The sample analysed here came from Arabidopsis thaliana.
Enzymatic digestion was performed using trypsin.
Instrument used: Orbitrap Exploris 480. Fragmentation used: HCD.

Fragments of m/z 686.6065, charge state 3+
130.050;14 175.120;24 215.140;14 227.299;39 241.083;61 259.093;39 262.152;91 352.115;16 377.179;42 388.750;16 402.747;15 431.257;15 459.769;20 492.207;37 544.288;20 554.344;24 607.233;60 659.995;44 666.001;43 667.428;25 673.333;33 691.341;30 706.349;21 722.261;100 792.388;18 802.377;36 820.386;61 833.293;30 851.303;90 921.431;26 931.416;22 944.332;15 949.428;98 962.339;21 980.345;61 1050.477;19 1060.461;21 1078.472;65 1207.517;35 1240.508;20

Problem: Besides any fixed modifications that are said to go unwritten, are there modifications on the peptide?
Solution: None to report.

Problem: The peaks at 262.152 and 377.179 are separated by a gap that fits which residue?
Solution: Subtraction gives 115.027, which matches the residue mass of aspartate (D) (115.027).

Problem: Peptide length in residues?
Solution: 16 residues in total.

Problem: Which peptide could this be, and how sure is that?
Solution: EIRYEEEEEEDDDDSR, probability 0.99

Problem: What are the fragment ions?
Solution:
y_1: 175.120
y_2: 262.152
y_3: 377.179
y_4: 492.207
y_5: 607.233
y_6: 722.261
y_7: 851.303
y_8: 980.345
b_5: 691.341
b_6: 820.386
b_7: 949.428
b_8: 1078.472
b_9: 1207.517
y_7-H2O: 833.293
y_8-H2O: 962.339
b_4-H2O: 544.288
b_5-H2O: 673.333
b_6-H2O: 802.377
b_7-H2O: 931.416
b_8-H2O: 1060.461
a_2: 215.140
a_6: 792.388
a_7: 921.431
a_8: 1050.477
internal EE-H2O: 241.083
internal EE: 259.093